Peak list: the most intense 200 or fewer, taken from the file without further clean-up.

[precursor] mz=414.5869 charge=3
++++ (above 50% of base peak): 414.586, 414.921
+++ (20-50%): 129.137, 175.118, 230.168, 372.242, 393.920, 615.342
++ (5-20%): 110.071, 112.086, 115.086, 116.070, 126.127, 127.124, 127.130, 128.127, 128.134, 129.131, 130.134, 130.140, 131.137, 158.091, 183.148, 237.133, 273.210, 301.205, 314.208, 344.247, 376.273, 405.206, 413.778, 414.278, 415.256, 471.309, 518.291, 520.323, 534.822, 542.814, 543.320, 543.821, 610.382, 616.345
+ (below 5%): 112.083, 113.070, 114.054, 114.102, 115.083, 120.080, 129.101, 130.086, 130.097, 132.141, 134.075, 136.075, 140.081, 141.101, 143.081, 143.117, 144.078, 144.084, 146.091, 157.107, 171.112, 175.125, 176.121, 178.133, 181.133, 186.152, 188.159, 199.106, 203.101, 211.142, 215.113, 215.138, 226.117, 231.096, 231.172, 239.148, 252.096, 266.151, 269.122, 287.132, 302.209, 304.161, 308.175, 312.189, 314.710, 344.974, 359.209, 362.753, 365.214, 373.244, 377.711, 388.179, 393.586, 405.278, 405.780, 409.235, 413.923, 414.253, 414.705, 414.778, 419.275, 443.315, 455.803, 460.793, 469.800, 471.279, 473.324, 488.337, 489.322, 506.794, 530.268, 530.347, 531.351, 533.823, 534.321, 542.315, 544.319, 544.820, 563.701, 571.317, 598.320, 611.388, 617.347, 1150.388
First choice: (tmt)-AAVRPITER
Certainty: 0.99
Molecular formula: C51[13C]4H97N16[15N]O15; Intensity explained: 74%; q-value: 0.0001; Taxon: Rattus norvegicus; Neutral mass: 1240.739 Da
Annotation:
imm(R-NH3) 112.086
reporter 126.127
reporter 127.124
reporter 127.130
reporter 128.127
reporter 128.134
reporter 129.131
reporter 129.137
reporter 130.134
reporter 130.140
reporter 131.137
reporter iso1 132.141
int AV-CO 143.117
y1-H2O 157.107
y1-NH3 158.091
int AV 171.112
y1 175.118
y1 iso1 176.121
int PI-CO 183.148
int TE-CO 203.101
int PI 211.142
int IT 215.138
intact tag 230.168
int TE 231.096
intact tag iso1 231.172
a1 273.210
y2-NH3 287.132
b1 301.205
b1 iso1 302.209
y2 304.161
y5^2+ 308.175
int PIT 312.189
b4^2+ 314.208
b4^2+ iso1 314.710
a2 344.247
b2 372.242
b2 iso1 373.244
y6-NH3^2+ 377.711
y3-NH3 388.179
y3 405.206
prec^3+ 414.586
prec^3+ iso1 414.921
prec^3+ iso2 415.256
b6^2+ 419.275
a3 443.315
b7-H2O^2+ 460.793
b7^2+ 469.800
y8^2+ 471.279
b3 471.309
y4 518.291
b8^2+ 534.321
y5-NH3 598.320
b4-NH3 610.382
b4-NH3 iso1 611.388
y5 615.342
y5 iso1 616.345
y5 iso2 617.347

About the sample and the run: The study's record names Mus musculus and Rattus norvegicus. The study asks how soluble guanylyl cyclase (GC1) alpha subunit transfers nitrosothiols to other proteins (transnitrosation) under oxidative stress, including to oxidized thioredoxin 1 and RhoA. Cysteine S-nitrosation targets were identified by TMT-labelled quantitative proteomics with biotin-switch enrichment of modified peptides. The peptides result from digestion with trypsin. Spectra from Q Exactive HF.